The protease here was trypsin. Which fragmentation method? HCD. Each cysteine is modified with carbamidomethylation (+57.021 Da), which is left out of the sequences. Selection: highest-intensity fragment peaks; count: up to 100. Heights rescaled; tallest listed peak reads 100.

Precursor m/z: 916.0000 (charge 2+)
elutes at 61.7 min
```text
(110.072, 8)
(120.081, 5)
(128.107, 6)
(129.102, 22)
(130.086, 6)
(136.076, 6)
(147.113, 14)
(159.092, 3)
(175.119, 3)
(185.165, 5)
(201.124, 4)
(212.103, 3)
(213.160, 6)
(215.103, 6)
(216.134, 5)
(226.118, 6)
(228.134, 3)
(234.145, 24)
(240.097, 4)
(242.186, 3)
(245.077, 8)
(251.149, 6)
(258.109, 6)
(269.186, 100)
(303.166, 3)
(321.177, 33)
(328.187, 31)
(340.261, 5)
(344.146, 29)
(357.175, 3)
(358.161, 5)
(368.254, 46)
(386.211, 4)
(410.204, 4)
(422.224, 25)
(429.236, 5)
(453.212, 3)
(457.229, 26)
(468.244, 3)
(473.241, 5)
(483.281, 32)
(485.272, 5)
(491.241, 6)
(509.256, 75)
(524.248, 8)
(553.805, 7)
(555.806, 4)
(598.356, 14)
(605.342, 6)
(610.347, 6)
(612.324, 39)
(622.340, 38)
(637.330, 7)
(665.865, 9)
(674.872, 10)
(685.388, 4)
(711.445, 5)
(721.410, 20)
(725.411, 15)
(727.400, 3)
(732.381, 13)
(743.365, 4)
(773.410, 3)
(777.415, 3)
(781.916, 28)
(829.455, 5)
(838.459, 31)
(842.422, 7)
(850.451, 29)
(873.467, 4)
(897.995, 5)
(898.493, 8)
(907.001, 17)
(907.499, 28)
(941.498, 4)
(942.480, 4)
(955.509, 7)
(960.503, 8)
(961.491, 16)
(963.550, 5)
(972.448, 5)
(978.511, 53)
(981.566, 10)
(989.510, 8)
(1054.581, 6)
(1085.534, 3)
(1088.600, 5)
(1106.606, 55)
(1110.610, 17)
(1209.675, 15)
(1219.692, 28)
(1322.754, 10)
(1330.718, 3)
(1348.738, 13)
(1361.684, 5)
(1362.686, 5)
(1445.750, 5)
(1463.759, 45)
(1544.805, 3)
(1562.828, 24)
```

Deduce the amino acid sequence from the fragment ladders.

Since the precursor at m/z 916.0000 has charge 2+, its neutral mass is 1829.985 Da.

The y-ion series, read from the C-terminus, with a start of 19.018 (water plus a proton):
y1 147.113: +128.095 = K
y2 234.145: +87.032 = S
y3 321.177: +87.032 = S
y4 422.224: +101.047 = T
y5 509.256: +87.032 = S
y6 622.340: +113.084 = L/I
y7 721.410: +99.070 = V
y8 850.451: +129.041 = E
y9 978.511: +128.060 = Q
y10 1106.606: +128.095 = K
y11 1219.692: +113.086 = L/I
y12 1348.738: +129.046 = E
y13 1463.759: +115.021 = D
y14 1562.828: +99.069 = V
Interval from the last y ion to the full peptide (MH+): 268.16 = an unassigned stretch

The b ladder begins at 1.007 (a proton) and is read from the N-terminus:
b? 269.186: +268.179 = an unassigned stretch
b? 368.254: +99.068 = V
b? 483.281: +115.027 = D
b? 612.324: +129.043 = E
b? 725.411: +113.087 = L/I
b? 981.566: +256.155 = perhaps K + Q (order unknown)
b? 1110.610: +129.044 = E
b? 1209.675: +99.065 = V
b? 1322.754: +113.079 = L/I

These singly charged ions give only part of the sequence: [gap 268.179]VDELKQEVLSTSSK. Read L as L or I.

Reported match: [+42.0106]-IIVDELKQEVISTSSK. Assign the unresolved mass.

Gap 268.179 -> [+42.0106]-II (268.179)
Total: 1829.999 Da calculated, 1829.985 Da from the precursor.

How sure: 0.90
Ions assigned: b2 269.186, y5 509.256, y10 1106.606, y9 978.511, b3 368.254, y13 1463.759, b5 612.324, y6 622.340, y3 321.177, b4 483.281, y15^2+ 838.459, int IVD 328.187, y8 850.451, int VDE 344.146, y11 1219.692, y14^2+ 781.916, parent-NH3^2+ 907.499, int IVDE 457.229, y4 422.224, y2 234.145, y14 1562.828, y1-H2O 129.102, y7 721.410, parent-H2O^2+ 907.001, b9 1110.610, y9-NH3 961.491, b6 725.411, b10 1209.675, y1 147.113, y12 1348.738, y13^2+ 732.381, y12^2+ 674.872, b11 1322.754, b8 981.566, y12-H2O^2+ 665.865, y9-H2O 960.503, int DE 245.077, y10^2+ 553.805, y1-NH3 130.086, y5-H2O 491.241, b10^2+ 605.342, int IV 213.160, int VD 215.103, a1 128.107, y11^2+ 610.347, int QE 258.109, int KQEV 485.272, int IV-CO 185.165, y2-H2O 216.134, y13-H2O 1445.750, int DEL 358.161, y15-H2O^2+ 829.455, y10-H2O 1088.600, a3 340.261, int EVIS 429.236, b8-H2O 963.550, b9^2+ 555.806, int IS 201.124, int QE-H2O 240.097, y3-H2O 303.166, y14-NH3^2+ 773.410, y14-H2O 1544.805, int QEV 357.175, y12-H2O 1330.718, int LK 242.186